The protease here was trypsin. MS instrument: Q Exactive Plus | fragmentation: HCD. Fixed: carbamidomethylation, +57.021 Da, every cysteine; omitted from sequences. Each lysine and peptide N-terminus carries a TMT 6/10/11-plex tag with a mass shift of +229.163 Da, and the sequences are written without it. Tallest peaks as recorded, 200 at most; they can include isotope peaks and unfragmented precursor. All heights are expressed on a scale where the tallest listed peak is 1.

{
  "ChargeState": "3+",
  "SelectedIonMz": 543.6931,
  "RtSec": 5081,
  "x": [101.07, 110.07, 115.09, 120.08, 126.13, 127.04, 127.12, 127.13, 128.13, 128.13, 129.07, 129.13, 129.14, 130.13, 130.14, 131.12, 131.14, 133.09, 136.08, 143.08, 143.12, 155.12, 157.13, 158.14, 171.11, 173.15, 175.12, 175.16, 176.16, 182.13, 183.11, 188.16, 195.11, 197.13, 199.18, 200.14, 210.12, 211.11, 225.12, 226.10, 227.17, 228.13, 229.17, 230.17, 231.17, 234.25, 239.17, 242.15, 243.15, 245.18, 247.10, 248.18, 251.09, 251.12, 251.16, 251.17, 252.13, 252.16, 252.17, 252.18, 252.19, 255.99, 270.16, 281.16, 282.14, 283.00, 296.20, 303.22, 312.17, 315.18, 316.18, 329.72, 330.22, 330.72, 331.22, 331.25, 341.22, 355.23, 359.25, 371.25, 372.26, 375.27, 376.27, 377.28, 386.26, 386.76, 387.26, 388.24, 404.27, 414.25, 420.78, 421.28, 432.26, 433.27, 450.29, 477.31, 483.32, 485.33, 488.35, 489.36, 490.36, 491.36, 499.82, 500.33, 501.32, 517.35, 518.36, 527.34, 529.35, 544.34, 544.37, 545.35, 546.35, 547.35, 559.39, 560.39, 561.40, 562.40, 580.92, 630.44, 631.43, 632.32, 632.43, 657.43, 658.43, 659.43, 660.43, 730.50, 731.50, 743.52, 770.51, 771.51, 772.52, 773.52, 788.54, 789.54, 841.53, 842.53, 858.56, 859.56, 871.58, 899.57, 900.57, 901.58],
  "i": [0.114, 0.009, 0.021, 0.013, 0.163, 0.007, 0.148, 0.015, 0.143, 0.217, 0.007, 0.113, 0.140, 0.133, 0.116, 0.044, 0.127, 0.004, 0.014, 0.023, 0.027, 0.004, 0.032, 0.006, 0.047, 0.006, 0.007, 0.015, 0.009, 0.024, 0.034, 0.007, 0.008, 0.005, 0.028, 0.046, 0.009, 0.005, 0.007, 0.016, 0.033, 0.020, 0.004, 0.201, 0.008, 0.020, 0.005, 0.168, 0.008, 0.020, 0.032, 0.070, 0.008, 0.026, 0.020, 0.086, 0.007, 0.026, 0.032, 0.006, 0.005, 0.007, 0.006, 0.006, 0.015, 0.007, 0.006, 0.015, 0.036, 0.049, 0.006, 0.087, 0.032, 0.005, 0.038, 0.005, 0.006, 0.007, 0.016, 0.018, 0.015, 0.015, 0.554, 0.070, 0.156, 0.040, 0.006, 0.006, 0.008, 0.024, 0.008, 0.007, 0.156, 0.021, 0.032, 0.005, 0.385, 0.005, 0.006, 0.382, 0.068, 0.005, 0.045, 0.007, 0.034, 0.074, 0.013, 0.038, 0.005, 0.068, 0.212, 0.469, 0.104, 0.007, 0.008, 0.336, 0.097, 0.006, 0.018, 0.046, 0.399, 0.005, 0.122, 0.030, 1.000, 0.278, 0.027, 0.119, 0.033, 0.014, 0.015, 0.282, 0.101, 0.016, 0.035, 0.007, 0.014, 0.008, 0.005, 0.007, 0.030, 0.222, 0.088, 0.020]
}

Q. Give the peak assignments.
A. b4 at 658.43 | y1 at 376.27 | b3 at 545.35 | y4 at 631.43 | y2 at 489.36 | y3 at 560.39 | b5 at 771.51 | b4 isotope at 659.43 | b6 at 899.57 | reporter at 128.13 | intact tag at 230.17 | LQ internal at 242.15 | reporter at 126.13 | b2 at 432.26 | reporter at 127.12 | reporter at 128.13 | reporter at 129.14 | reporter at 130.13 | reporter at 131.14 | y4 isotope at 632.43 | y5 at 730.50 | reporter at 130.14 | Q immonium at 101.07 | reporter at 129.13 | b3 isotope at 546.35 | b5 isotope at 772.52 | y3 isotope at 561.40 | b6 isotope at 900.57 | a3 at 517.35 | y1 isotope at 377.28 | y2 isotope at 490.36 | VA internal at 171.11 | QV-CO internal at 200.14 | a4 at 630.44 | b1 at 331.22 | b3-H2O at 527.34 | IL internal at 227.17 | y5 isotope at 731.50 | a6 at 871.58 | IL-CO internal at 199.18 | VA-CO internal at 143.12 | b4 2nd isotope at 660.43 | b2-H2O at 414.25 | AA internal at 143.08 | AA-CO internal at 115.09 | b2 isotope at 433.27 | y2++ at 245.18 | QV internal at 228.13 | b6 2nd isotope at 901.58 | b5 2nd isotope at 773.52 | y1-NH3 at 359.25 | a1 at 303.22 | reporter at 127.13 | y6-NH3 at 841.53 | a5 at 743.52 | a3 isotope at 518.36 | a2 at 404.27 | LQ internal isotope at 243.15 | y6-NH3 isotope at 842.53 | intact tag isotope at 231.17 | LLQ internal at 355.23 | b3 2nd isotope at 547.35 | LQV internal at 341.22 | y3 2nd isotope at 562.40 | y2 2nd isotope at 491.36 | y6 at 858.56

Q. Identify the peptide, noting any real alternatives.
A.
1. TTILLQVAALK (confident)